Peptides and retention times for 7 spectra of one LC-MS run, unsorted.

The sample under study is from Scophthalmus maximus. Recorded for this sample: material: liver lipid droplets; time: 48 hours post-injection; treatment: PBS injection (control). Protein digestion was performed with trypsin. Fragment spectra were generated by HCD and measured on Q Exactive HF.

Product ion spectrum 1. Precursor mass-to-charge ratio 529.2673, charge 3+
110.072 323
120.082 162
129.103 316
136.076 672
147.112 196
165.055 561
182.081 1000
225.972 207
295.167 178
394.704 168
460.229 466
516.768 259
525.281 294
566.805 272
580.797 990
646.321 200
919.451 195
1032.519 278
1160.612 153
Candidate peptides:
1) KFDFIHMIQMLY (99%)
Fragment assignments: 110.072: immonium H; 120.082: immonium F; 136.076: immonium Y; 182.081: y1+; 295.167: y2+; 394.704: b6++; 460.229: b7++; 516.768: b8++; 580.797: b9++; 646.321: b10++; 919.451: b7+; 1032.519: b8+; 1160.612: b9+
Elution time: 82.8 minutes

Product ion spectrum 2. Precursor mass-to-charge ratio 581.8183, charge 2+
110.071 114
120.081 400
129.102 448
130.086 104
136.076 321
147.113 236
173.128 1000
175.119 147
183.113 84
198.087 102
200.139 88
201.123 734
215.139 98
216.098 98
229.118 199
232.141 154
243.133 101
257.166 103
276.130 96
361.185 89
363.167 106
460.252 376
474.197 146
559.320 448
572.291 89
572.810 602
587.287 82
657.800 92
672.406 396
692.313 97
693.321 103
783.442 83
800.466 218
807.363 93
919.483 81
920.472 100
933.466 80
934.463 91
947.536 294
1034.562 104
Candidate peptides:
1) QSFQLVVEGR (90%)
Fragment assignments: 120.081: immonium F; 175.119: y1+; 198.087: b2-H2O+; 201.123: internal-VE-CO; 216.098: b2+; 229.118: internal-VE; 232.141: y2+; 361.185: y3+; 363.167: b3+; 460.252: y4+; 474.197: b4-NH3+; 559.320: y5+; 572.810: p-H2O++; 587.287: b5-NH3+; 672.406: y6+; 783.442: y7-NH3+; 800.466: y7+; 947.536: y8+; 1034.562: y9+
Elution time: 33.5 minutes

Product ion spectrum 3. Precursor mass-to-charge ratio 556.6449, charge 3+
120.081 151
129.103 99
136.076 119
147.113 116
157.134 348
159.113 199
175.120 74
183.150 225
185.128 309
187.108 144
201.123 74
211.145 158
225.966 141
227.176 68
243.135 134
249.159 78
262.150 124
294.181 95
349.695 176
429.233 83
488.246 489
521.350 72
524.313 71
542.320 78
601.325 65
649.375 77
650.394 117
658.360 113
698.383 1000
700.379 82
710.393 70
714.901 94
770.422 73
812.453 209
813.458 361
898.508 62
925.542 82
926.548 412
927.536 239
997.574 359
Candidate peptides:
1) SVLELVESIPLPESR (99%)
Fragment assignments: 159.113: a2+; 175.120: y1+; 187.108: b2+; 262.150: y2+; 349.695: y6++; 429.233: b4+; 488.246: y4+; 524.313: b5-H2O+; 542.320: b5+; 601.325: y5+; 698.383: y6+; 770.422: b7+; 898.508: y8+
Elution time: 77.2 minutes

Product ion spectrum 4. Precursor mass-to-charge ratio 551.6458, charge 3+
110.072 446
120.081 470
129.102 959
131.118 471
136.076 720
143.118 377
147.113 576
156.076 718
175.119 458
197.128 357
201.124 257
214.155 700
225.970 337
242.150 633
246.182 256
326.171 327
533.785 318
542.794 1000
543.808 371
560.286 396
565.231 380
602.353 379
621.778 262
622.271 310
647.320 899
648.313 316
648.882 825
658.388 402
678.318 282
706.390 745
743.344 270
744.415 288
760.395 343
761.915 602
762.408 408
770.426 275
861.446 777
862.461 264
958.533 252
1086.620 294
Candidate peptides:
1) IQDPLKQDIDIQVK (99%)
Fragment assignments: 129.102: y1-H2O+; 147.113: y1+; 214.155: a2+; 242.150: b2+; 246.182: y2+; 326.171: internal-DPL; 543.808: y9++; 602.353: y5+; 648.882: y11++; 706.390: y12++; 761.915: y13-NH3++; 770.426: y13++; 1086.620: y9+
Elution time: 38.9 minutes

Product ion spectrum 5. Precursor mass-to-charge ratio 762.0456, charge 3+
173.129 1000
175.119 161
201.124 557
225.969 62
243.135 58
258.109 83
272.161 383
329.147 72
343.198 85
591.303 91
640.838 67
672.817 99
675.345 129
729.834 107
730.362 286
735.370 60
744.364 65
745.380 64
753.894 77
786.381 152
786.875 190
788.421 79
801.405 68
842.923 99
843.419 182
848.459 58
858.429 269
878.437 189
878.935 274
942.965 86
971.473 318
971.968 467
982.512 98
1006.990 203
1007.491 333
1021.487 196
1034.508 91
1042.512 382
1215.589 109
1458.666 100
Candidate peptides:
1) SIAAGEALLNEGHYGAPEVTER (99%)
Fragment assignments: 173.129: a2+; 175.119: y1+; 201.124: b2+; 258.109: internal-AGE; 272.161: b3+; 329.147: internal-AAGE; 343.198: b4+; 672.817: y12++; 729.834: y13++; 730.362: y6+; 786.381: y14++; 801.405: y7+; 842.923: y15++; 843.419: y15++ iso1; 858.429: y8+; 878.437: y16++; 878.935: y16++ iso1; 942.965: y17++; 971.473: y18++; 971.968: y18++ iso1; 1006.990: y19++; 1007.491: y19++ iso1; 1021.487: y9+; 1042.512: y20++; 1215.589: y11+; 1458.666: y13+
Elution time: 40.0 minutes

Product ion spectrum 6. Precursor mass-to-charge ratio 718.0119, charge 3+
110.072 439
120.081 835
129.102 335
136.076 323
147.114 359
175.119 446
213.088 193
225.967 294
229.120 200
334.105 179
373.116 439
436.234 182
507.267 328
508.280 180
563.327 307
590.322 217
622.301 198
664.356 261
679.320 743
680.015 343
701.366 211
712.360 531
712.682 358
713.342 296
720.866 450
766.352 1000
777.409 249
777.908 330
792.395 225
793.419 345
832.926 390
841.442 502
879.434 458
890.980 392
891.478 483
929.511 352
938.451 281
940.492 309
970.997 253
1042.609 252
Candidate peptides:
1) AGHLAITEFADM(ox)LSGN(deam)AGGFR (98%)
Fragment assignments: 110.072: immonium H; 120.081: immonium F; 175.119: y1+; 334.105: internal-ADM(ox); 436.234: y4+; 507.267: y5+; 563.327: b6+; 622.301: y6+; 679.320: y7+; 766.352: y8+; 793.419: b8+; 879.434: y9+; 940.492: b9+
Elution time: 58.7 minutes

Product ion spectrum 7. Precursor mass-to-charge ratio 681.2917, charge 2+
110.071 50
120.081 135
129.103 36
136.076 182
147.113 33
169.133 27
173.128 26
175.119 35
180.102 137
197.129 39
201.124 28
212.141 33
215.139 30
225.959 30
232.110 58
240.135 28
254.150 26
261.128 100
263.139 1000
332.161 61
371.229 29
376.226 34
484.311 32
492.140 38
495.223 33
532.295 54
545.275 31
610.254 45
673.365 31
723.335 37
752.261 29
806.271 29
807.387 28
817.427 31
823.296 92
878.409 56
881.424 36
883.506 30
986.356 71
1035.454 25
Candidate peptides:
1) DNM(ox)DPYAYLPF (99%)
Fragment assignments: 120.081: immonium F; 136.076: immonium Y; 263.139: y2+; 332.161: internal-PYA; 376.226: y3+; 492.140: b4+; 495.223: internal-PYAY; 752.261: b6+; 806.271: b7-NH3+; 823.296: b7+; 986.356: b8+
Elution time: 77.0 minutes